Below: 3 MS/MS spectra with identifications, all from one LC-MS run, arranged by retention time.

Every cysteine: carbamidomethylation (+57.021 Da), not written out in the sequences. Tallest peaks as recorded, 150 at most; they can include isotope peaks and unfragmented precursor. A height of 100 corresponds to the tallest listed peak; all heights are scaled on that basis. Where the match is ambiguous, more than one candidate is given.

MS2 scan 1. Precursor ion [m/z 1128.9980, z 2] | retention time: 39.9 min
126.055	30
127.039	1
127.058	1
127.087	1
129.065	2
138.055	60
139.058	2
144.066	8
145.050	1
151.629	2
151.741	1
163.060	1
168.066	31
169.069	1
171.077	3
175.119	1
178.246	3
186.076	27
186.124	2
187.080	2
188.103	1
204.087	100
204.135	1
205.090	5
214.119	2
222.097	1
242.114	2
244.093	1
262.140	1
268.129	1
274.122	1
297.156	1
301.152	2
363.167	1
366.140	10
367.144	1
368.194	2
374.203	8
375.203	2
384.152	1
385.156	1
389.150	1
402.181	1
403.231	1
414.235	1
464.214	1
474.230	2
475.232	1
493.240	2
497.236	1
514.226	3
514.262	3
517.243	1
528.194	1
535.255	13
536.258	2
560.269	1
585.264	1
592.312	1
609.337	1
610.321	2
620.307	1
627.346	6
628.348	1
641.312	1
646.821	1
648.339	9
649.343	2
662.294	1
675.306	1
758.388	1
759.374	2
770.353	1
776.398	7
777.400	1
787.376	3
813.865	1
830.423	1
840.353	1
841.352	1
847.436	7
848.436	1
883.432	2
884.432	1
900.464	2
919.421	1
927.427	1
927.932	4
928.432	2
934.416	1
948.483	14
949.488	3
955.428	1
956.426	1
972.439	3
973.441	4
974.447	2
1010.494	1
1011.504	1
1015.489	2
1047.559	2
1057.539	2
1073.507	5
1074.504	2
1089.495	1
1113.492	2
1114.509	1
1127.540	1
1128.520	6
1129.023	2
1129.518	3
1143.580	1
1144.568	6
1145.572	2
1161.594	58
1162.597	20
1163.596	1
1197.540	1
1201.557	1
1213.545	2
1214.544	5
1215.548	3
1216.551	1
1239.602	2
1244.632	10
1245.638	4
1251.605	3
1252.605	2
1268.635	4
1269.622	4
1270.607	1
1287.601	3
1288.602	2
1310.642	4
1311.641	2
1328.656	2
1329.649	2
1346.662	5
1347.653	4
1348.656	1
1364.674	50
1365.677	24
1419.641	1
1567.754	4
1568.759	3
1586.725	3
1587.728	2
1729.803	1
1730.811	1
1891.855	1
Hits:
1. N(HexNAc3Hex3)VTAQICIDK - fairly confident
Matched peaks:
* 262.140 = y2
* 535.255 = y4
* 648.339 = y5
* 776.398 = y6
* 847.436 = y7
* 948.483 = y8
* 1047.559 = y9
* 214.119 = b2
* 514.262 = b5
* 627.346 = b6
* 787.376 = b7
* 900.464 = b8
* 1015.489 = b9
* 517.243 = y4-H2O
* 759.374 = y6-NH3
* 297.156 = b3-H2O
* 368.194 = b4-H2O
* 610.321 = b6-NH3
* 770.353 = b7-NH3
* 883.432 = b8-NH3
* 186.124 = a2
* 138.055 = ox HexNAc fragment
* 144.066 = ox HexNAc fragment
* 168.066 = ox HexNAc-2H2O
* 186.076 = ox HexNAc-H2O
* 204.087 = ox HexNAc
* 366.140 = ox HexHexNAc
* 528.194 = ox Hex2HexNAc
* 1161.594 = Y0
* 1364.674 = Y1
* 1567.754 = Y2
* 1729.803 = Y3
* 1891.855 = Y4
* 274.122 = IC internal
* 301.152 = TAQ internal
* 389.150 = CID internal
* 402.181 = QIC internal
* 414.235 = TAQI internal
* 139.058 = ox HexNAc fragment iso1
* 169.069 = ox HexNAc-2H2O iso1
* 187.080 = ox HexNAc-H2O iso1
* 205.090 = ox HexNAc iso1
* 367.144 = ox HexHexNAc iso1
* 536.258 = y4 iso1
* 628.348 = b6 iso1
* 649.343 = y5 iso1
* 777.400 = y6 iso1
* 848.436 = y7 iso1
* 884.432 = b8-NH3 iso1
* 949.488 = y8 iso1
* 1162.597 = Y0 iso1
* 1163.596 = Y0 iso2
* 1365.677 = Y1 iso1
* 1568.759 = Y2 iso1
* 1730.811 = Y3 iso1

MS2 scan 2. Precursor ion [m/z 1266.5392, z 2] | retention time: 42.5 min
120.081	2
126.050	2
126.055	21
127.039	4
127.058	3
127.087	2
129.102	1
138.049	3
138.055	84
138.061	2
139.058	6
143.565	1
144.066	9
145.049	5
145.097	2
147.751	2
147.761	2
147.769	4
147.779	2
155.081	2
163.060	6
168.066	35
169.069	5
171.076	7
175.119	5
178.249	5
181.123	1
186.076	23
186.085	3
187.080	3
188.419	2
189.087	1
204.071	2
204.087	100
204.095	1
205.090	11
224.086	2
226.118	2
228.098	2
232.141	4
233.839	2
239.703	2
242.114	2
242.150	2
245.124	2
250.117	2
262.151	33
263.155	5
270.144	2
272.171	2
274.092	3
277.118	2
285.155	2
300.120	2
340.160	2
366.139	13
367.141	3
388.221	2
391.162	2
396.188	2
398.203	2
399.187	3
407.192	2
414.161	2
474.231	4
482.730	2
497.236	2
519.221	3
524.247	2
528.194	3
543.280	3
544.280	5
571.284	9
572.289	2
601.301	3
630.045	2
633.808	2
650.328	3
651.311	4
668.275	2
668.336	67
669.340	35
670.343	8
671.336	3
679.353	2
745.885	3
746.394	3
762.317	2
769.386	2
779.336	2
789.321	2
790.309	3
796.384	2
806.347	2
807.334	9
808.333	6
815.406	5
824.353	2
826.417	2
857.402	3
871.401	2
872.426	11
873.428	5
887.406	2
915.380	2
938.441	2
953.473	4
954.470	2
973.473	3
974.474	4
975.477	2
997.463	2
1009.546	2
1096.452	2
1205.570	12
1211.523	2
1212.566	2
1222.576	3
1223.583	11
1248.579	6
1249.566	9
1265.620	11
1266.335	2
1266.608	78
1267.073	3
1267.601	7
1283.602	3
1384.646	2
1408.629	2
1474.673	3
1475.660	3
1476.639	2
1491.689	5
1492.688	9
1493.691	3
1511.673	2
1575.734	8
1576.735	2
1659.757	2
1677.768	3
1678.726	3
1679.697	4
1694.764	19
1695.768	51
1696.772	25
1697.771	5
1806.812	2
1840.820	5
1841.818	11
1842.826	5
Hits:
1. FEN(HexNAc2Hex3Fuc1)QTGFPPPDSR at M+2 - fairly confident
Matched peaks:
* 175.119 = y1
* 262.151 = y2
* 474.231 = y4
* 571.284 = y5
* 668.336 = y6
* 815.406 = y7
* 872.426 = y8
* 973.473 = y9
* 277.118 = b2
* 519.221 = b4
* 824.353 = b7
* 245.124 = y2-NH3
* 650.328 = y6-H2O
* 651.311 = y6-NH3
* 807.334 = b7-NH3
* 138.055 = ox HexNAc fragment
* 144.066 = ox HexNAc fragment
* 168.066 = ox HexNAc-2H2O
* 186.076 = ox HexNAc-H2O
* 204.087 = ox HexNAc
* 366.139 = ox HexHexNAc
* 528.194 = ox Hex2HexNAc
* 1491.689 = Y0
* 1694.764 = Y1
* 1840.820 = Y1+Fuc
* 300.120 = PDS internal
* 407.192 = PPPD internal
* 120.081 = Imm-F
* 139.058 = ox HexNAc fragment iso1
* 169.069 = ox HexNAc-2H2O iso1
* 187.080 = ox HexNAc-H2O iso1
* 205.090 = ox HexNAc iso1
* 263.155 = y2 iso1
* 367.141 = ox HexHexNAc iso1
* 572.289 = y5 iso1
* 669.340 = y6 iso1
* 670.343 = y6 iso2
* 808.333 = b7-NH3 iso1
* 873.428 = y8 iso1
* 974.474 = y9 iso1
* 975.477 = y9 iso2
* 1492.688 = Y0 iso1
* 1493.691 = Y0 iso2
* 1695.768 = Y1 iso1
* 1696.772 = Y1 iso2
* 1697.771 = Y1 iso3
* 1841.818 = Y1+Fuc iso1
* 1842.826 = Y1+Fuc iso2

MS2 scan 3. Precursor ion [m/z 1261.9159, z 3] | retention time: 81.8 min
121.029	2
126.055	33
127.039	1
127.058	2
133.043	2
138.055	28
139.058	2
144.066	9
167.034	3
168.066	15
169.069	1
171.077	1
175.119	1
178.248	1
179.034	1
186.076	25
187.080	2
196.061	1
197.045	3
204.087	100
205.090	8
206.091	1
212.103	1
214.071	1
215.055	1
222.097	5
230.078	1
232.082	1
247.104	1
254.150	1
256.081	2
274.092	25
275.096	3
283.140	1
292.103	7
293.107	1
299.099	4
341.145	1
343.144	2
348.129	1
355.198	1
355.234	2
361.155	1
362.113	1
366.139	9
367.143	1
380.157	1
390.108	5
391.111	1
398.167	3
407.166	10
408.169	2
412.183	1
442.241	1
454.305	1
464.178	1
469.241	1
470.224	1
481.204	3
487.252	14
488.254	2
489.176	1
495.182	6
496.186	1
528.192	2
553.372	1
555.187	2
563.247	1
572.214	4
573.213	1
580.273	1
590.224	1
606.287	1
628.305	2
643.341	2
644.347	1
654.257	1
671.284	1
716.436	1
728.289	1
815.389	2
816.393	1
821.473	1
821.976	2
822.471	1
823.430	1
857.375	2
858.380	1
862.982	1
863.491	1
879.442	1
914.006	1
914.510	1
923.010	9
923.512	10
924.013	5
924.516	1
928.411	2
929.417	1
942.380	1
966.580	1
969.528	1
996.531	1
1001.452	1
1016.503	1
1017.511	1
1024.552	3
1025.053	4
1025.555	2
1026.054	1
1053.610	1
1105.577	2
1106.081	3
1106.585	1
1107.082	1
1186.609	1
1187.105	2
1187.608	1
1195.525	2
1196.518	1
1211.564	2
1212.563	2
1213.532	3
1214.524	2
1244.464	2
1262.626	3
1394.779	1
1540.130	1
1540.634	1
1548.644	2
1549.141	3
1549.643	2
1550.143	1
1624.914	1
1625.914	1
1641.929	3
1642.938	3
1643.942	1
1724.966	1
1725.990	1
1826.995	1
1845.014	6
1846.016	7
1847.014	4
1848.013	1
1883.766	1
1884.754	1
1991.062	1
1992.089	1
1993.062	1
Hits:
1. LLQVVYLHSNN(HexNAc6Hex3Fuc1NeuAc1)ITK - fairly confident
Matched peaks:
* 355.234 = b3
* 454.305 = b4
* 966.580 = b8
* 138.055 = ox HexNAc fragment
* 144.066 = ox HexNAc fragment
* 168.066 = ox HexNAc-2H2O
* 186.076 = ox HexNAc-H2O
* 204.087 = ox HexNAc
* 274.092 = ox NeuAc-H2O
* 292.103 = ox NeuAc
* 366.139 = ox HexHexNAc
* 528.192 = ox Hex2HexNAc
* 821.473 = Y0++
* 923.010 = Y1++
* 1024.552 = Y2++
* 1105.577 = Y3++
* 1186.609 = Y4++
* 1641.929 = Y0
* 1845.014 = Y1
* 1991.062 = Y1+Fuc
* 139.058 = ox HexNAc fragment iso1
* 169.069 = ox HexNAc-2H2O iso1
* 187.080 = ox HexNAc-H2O iso1
* 205.090 = ox HexNAc iso1
* 206.091 = ox HexNAc iso2
* 275.096 = ox NeuAc-H2O iso1
* 293.107 = ox NeuAc iso1
* 367.143 = ox HexHexNAc iso1
* 821.976 = Y0++ iso1
* 822.471 = Y0++ iso2
* 923.512 = Y1++ iso1
* 924.013 = Y1++ iso2
* 924.516 = Y1++ iso3
* 1025.053 = Y2++ iso1
* 1025.555 = Y2++ iso2
* 1026.054 = Y2++ iso3
* 1106.081 = Y3++ iso1
* 1106.585 = Y3++ iso2
* 1107.082 = Y3++ iso3
* 1187.105 = Y4++ iso1
* 1187.608 = Y4++ iso2
* 1642.938 = Y0 iso1
* 1643.942 = Y0 iso2
* 1846.016 = Y1 iso1
* 1847.014 = Y1 iso2
* 1848.013 = Y1 iso3

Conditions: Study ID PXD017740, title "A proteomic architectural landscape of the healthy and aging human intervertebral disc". This sample is of Homo sapiens origin. Experimental condition: material: intervertebral disc; extract: 4M guanidine hydrochloride extract, tryptic peptides; fraction: high pH reversed-phase fraction 2. Digestion of the proteins employed trypsin. Mass spectrometer: Orbitrap Fusion Lumos. Fragmentation method: HCD.